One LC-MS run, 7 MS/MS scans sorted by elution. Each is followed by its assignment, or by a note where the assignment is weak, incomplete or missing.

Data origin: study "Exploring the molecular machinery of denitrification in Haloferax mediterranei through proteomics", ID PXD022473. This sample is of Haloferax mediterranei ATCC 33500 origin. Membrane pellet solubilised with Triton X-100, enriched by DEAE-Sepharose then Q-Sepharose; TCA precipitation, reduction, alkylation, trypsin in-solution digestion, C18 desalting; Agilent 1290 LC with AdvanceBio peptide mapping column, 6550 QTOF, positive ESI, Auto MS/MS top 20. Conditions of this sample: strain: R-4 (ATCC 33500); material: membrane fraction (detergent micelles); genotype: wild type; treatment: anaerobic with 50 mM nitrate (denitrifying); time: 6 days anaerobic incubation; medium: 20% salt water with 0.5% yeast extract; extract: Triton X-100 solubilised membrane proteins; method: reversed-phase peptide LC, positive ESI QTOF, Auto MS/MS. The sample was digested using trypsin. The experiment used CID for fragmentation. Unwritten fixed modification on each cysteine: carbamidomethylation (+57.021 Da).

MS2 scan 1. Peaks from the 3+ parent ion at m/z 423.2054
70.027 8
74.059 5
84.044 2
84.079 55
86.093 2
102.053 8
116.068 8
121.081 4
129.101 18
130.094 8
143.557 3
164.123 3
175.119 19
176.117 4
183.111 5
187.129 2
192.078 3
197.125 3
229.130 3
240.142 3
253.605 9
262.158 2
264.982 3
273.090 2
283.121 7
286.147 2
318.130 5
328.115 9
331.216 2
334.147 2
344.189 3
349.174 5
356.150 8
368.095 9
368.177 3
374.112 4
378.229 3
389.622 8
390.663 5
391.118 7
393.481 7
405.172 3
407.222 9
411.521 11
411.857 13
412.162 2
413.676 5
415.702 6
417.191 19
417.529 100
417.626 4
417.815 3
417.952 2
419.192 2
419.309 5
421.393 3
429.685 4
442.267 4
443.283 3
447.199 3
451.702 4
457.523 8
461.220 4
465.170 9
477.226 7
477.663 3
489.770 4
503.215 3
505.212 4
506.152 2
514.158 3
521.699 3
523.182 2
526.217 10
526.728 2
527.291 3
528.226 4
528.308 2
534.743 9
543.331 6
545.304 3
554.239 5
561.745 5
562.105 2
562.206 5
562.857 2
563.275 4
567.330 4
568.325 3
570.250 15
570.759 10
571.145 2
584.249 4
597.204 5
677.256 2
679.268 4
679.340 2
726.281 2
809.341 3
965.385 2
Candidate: KADIEQQIER + a calcium ion in place of two protons (+37.947 Da) (site open) - 90%
What each peak is: 84.04: imm. E-H2O | 84.08: imm. K-NH3 | 175.12: y1+ | 183.11: b2-NH3+ | 286.15: y2-H2O+ | 412.16: y6-NH3++ | 417.19: precursor-H2O+++ | 417.53: precursor-NH3+++ | 477.23: y7++ | 526.22: y8-NH3++ | 527.29: y4-H2O+ | 534.74: y8++ | 545.30: y4+ | 561.75: y9-NH3++ | 570.25: y9++

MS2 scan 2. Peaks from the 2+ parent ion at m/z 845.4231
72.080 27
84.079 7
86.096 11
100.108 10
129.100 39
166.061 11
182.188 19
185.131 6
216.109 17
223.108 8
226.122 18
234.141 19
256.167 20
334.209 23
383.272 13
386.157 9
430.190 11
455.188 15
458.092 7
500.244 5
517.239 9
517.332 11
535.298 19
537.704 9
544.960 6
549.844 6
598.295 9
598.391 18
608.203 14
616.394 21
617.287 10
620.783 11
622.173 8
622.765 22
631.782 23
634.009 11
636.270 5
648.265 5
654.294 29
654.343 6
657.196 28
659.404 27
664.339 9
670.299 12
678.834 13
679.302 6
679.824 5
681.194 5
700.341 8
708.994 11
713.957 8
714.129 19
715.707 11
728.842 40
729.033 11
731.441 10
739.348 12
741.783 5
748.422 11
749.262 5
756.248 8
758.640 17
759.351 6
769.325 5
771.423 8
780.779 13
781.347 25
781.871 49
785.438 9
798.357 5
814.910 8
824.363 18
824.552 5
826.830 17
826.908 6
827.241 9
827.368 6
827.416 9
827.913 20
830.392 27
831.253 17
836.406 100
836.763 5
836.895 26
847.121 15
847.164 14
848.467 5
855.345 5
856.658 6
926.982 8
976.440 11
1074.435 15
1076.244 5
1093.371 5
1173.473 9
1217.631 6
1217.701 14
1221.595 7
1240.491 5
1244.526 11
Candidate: AAIAAHEEGADVAIVSK and a potassium ion in place of a proton (+37.956 Da), position not fixed by the fragments - 90%
What each peak is: 72.08: imm. V | 86.10: imm. L/I | 234.14: y2+ | 256.17: b3+ | 517.33: y5+ | 535.30: b6+ | 598.39: y6-H2O+ | 616.39: y6+ | 622.77: b13++ | 664.34: b7+ | 670.30: b14-H2O++ | 679.30: b14++ | 728.84: b15++ | 836.41: precursor-H2O++ | 836.90: precursor-NH3++ | 1074.44: b11+ | 1173.47: b12+ | 1244.53: b13+

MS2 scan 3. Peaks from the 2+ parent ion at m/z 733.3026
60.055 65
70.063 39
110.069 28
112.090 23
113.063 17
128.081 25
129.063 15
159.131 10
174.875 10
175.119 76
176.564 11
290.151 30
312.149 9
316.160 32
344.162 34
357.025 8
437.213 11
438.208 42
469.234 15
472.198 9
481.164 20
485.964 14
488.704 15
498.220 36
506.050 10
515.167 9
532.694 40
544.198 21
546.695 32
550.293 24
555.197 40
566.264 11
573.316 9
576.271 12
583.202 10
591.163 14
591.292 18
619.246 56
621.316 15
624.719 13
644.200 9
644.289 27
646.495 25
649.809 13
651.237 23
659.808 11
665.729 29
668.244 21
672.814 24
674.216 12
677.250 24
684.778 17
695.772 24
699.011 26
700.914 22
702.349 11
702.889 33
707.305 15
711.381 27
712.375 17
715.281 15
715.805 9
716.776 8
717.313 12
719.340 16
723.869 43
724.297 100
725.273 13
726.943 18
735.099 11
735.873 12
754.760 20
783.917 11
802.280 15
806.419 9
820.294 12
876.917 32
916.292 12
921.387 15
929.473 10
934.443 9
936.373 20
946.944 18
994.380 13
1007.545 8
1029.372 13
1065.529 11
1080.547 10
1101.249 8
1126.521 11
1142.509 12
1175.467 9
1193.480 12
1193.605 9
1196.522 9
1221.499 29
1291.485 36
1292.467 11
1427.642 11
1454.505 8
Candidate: IDQDYQDIFDR, carrying a calcium ion in place of two protons (+37.947 Da) at an undetermined site - 90%
What each peak is: 175.12: y1+ | 290.15: y2+ | 437.21: y3+ | 472.20: b4+ | 488.70: y7-H2O++ | 546.70: y8-NH3++ | 550.29: y4+ | 619.25: y9++ | 668.24: y10-NH3++ | 724.30: precursor-H2O++ | 916.29: b7+ | 994.38: y7+ | 1029.37: b8+ | 1291.49: b10+

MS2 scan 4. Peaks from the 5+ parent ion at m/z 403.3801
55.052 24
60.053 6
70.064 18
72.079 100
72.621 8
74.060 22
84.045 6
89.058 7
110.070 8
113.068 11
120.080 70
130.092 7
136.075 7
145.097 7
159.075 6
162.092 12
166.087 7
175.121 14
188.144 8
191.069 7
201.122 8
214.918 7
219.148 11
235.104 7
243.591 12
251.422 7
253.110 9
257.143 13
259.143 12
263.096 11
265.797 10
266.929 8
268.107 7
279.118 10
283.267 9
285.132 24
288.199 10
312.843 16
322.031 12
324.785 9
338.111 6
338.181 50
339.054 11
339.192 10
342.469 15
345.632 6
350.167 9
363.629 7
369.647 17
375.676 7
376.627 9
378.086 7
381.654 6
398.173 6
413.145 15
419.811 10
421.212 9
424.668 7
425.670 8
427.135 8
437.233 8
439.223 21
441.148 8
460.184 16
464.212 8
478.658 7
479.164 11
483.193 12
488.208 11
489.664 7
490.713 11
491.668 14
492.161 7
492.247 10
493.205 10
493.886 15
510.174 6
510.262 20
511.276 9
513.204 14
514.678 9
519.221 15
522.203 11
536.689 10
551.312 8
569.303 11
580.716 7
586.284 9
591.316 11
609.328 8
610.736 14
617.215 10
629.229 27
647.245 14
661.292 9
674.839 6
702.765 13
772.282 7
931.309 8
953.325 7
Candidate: FHNGEEFTAADFVATYR and a potassium ion in place of a proton (+37.956 Da), position not fixed by the fragments - 90%
What each peak is: 72.08: imm. V | 74.06: imm. T | 84.05: imm. E-H2O | 110.07: imm. H | 120.08: imm. F | 136.08: imm. Y | 175.12: y1+ | 257.14: a2+ | 285.13: b2+ | 338.18: y2+ | 421.21: y3-H2O+ | 439.22: y3+ | 490.71: y8++ | 492.25: y4-H2O+ | 510.26: y4+ | 591.32: y5-H2O+ | 609.33: y5+ | 629.23: b11++ | 702.77: b12++

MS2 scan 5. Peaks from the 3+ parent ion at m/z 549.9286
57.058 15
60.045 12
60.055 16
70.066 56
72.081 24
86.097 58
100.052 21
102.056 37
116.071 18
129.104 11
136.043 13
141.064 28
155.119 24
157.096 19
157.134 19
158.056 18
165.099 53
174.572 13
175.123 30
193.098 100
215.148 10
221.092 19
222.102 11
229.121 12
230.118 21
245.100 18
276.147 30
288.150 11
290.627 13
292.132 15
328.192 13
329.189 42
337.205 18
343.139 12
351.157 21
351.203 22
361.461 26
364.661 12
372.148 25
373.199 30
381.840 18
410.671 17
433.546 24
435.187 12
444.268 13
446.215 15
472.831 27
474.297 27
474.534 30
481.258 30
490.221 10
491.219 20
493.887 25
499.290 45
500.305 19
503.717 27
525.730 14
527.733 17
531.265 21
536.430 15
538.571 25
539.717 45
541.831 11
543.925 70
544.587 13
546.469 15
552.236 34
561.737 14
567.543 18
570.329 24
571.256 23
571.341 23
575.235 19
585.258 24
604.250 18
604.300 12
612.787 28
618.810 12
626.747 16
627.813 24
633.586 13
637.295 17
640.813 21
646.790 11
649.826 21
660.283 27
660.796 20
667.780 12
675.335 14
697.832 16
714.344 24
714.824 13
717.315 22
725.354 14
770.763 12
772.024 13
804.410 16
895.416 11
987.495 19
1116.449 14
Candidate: no peptide assigned

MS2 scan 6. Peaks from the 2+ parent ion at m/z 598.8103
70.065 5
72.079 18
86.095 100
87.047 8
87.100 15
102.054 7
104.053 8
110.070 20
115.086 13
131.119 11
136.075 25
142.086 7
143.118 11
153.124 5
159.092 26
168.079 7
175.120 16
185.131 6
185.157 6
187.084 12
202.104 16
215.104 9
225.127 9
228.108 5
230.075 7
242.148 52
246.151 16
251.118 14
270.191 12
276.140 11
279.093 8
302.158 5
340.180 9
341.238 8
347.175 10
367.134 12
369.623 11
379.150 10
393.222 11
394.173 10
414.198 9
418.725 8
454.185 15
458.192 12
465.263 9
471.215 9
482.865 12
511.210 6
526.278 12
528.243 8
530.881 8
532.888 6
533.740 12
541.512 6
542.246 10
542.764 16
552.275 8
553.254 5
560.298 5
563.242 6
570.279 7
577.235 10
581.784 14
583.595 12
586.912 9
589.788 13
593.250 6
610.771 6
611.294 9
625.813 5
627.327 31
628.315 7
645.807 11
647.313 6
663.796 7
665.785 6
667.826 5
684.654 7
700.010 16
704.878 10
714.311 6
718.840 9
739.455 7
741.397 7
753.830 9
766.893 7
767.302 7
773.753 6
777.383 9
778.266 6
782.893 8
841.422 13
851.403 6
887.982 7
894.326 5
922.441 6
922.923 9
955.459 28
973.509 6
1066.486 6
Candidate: IQNDVAYFAR - 99%
What each peak is: 72.08: imm. V | 86.10: imm. L/I | 87.10: imm. L/I M+1 | 136.08: imm. Y | 175.12: y1+ | 225.13: b2-NH3+ | 242.15: b2+ | 246.15: y2+ | 393.22: y3+ | 454.19: b4-NH3+ | 471.22: b4+ | 533.74: y9-NH3++ | 552.28: b5-H2O+ | 553.25: b5-NH3+ | 570.28: b5+ | 589.79: precursor-H2O++ | 627.33: y5+ | 841.42: y7+ | 955.46: y8+ | 1066.49: y9-NH3+

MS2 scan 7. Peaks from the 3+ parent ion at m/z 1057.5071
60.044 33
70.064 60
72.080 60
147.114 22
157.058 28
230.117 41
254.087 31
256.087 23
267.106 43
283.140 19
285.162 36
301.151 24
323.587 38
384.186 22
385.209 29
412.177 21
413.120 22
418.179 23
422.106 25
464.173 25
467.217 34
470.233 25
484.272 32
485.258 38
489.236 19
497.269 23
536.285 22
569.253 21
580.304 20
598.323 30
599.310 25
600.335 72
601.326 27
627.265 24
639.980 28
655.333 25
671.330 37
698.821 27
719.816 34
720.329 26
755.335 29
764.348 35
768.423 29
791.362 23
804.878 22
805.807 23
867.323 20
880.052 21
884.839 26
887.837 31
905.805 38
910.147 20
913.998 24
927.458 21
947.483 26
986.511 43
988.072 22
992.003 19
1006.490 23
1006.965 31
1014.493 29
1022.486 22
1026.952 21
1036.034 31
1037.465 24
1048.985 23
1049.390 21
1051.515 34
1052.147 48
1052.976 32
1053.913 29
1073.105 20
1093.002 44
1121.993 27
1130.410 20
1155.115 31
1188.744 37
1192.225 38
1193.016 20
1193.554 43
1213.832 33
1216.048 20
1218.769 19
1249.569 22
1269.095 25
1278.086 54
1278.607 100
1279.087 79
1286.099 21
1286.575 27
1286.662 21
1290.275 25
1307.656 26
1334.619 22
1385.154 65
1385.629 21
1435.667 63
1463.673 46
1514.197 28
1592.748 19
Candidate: GGSVTTLGLEEDGIAAVYGNELGSEIPQEVK, carrying a calcium ion in place of two protons (+37.947 Da) at an undetermined site - 40%
What each peak is: 60.04: imm. S | 70.06: imm. P | 72.08: imm. V | 147.11: y1+ | 283.14: b4-H2O+ | 301.15: b4+ | 384.19: b5-H2O+ | 464.17: YGNE internal | 485.26: y9-NH3++ | 598.32: b7-H2O+ | 600.34: y5+ | 655.33: b8-H2O+ | 768.42: b9-H2O+ | 986.51: y9+ | 1036.03: y20-H2O++ | 1051.52: precursor-H2O+++ | 1249.57: y23++ | 1269.10: y24-H2O++ | 1278.09: y24++ | 1334.62: y25++ | 1385.15: y26++ | 1435.67: y27++